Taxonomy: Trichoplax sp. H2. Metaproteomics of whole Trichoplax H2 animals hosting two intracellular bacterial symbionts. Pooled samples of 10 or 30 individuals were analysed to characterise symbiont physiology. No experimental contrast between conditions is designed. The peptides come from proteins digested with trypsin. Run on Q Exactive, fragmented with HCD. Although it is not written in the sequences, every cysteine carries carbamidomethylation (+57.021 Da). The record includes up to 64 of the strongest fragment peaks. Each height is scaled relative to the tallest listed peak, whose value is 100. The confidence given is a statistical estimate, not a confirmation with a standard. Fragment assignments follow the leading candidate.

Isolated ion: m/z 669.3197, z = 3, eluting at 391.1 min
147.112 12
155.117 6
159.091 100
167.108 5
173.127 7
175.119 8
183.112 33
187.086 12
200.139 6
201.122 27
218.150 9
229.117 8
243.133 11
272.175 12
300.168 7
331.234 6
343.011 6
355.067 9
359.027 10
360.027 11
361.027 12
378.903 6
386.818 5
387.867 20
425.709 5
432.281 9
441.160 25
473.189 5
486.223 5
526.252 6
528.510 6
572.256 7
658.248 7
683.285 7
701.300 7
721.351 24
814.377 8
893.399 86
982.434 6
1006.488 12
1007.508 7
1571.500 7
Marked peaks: 147.11 [y1 +K], 218.15 [y2 +A], 331.23 [y3 +I], 432.28 [y4 +T], 721.35 [y6 +CE], 893.40 [y8 +GD], 1006.49 [y9 +L], 229.12 [b2 +EV], 572.26 [b5 +DDL], 701.30 [b6 +E], 814.38 [b7 +L], 200.14 [y2-H2O], 441.16 [b4-H2O], 683.29 [b6-H2O], 982.43 [b8-H2O], 201.12 [a2], 243.13 [LE internal], 272.18 [LW-CO internal], 300.17 [LW internal], 473.19 [DDLE internal], 159.09 [imm W]
Sequences that fit: {"EVDDLELWLGDCETIAK": "99%"}
Molecular formula: C87H136N20O32S | Mass error: +1.1 ppm | Intensity explained: 67% | Bonds covered: 11 of 16 | Source protein: Spectrin beta chain (TRIADDRAFT_32414, B3SAT8) | Position in protein: 1686-1702 | Neutral mass: 2004.937 Da